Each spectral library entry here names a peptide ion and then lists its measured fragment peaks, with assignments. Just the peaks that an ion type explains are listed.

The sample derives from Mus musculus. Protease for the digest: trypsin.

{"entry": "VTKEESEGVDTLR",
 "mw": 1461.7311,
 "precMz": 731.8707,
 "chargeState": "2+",
 "mz": [389.251, 587.304, 631.817, 682.340, 722.870, 789.404, 876.442, 1005.480, 1117.519, 1134.535, 1262.614, 1263.609],
 "relInt": [18, 25, 25, 10, 37, 67, 100, 45, 9, 9, 10, 13],
 "label": ["y3", "b5", "y11 2+", "y12 2+", "p-H2O 2+", "y7", "y8", "y9", "y10-NH3", "y10", "y11", "y11 isotope"]}
Estimated confidence: 99%

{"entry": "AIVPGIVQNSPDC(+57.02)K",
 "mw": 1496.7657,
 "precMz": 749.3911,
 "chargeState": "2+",
 "mz": [307.141, 438.271, 495.289, 519.216, 551.353, 606.250, 720.294, 848.354, 947.420, 1117.529, 1196.561, 1214.581, 1313.649],
 "relInt": [1, 1, 1, 4, 1, 2, 4, 6, 9, 4, 3, 100, 19],
 "label": ["y2", "b5", "internal PGIVQ", "y4", "b6", "y5", "y6", "y7", "y8", "y10", "y11-H2O", "y11", "y12"]}
Estimated confidence: 99%

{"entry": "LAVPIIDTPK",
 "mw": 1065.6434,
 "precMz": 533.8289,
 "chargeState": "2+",
 "mz": [244.167, 256.198, 330.165, 439.257, 460.237, 540.298, 573.327, 686.396, 783.458],
 "relInt": [5, 6, 7, 5, 29, 53, 3, 2, 100],
 "label": ["y2", "a3", "internal IDT", "internal PIID", "y4", "internal PIIDT", "y5", "y6", "y7"]}
Estimated confidence: 99%